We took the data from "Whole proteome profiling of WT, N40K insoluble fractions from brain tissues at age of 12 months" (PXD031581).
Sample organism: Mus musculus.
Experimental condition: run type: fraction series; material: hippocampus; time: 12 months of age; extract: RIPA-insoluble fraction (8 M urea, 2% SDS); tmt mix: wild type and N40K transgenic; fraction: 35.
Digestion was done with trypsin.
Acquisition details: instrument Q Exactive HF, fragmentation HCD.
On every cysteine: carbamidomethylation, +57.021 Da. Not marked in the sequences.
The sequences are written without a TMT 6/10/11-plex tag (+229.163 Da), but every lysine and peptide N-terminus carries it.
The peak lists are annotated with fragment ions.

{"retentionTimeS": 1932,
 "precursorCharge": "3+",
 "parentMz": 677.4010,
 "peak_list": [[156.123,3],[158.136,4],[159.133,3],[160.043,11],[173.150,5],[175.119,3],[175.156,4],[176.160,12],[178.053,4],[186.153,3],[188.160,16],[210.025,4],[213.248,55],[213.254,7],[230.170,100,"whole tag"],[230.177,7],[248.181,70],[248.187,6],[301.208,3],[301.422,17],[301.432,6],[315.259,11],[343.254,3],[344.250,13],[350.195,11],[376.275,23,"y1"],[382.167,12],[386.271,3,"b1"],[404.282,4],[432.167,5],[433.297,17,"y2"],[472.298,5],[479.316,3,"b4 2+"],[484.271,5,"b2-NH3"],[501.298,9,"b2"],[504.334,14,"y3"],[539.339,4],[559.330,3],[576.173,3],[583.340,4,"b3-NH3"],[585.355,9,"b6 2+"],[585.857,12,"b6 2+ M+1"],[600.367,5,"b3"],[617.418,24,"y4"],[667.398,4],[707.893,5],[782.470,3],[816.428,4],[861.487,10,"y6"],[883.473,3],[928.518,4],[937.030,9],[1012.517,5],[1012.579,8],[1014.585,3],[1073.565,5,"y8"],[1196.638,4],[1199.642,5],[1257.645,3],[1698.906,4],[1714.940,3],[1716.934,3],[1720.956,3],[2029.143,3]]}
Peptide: RDVKPDEDLAGK
Posterior probability: 0.99
Formula: C80[13C]12H155N20[15N]3O27; Calculated monoisotopic mass: 2029.1776 Da; Bonds covered: 9 of 11; Protein: SRC kinase signaling inhibitor 1 (Srcin1, Q9QWI6); Protein positions: 440-451; Organism: Mus musculus; Neutral mass: 2029.181 Da; Order not shown by the fragments: P5-D6, E7-D8
Likely co-fragmented peptide: IESEQYK, 2+, precursor 677.89. Ions: b2 = 472.298; y2 = 539.339; b3 = 559.330; y3 = 667.398; b5 = 816.428; y5 = 883.473; y6 = 1012.517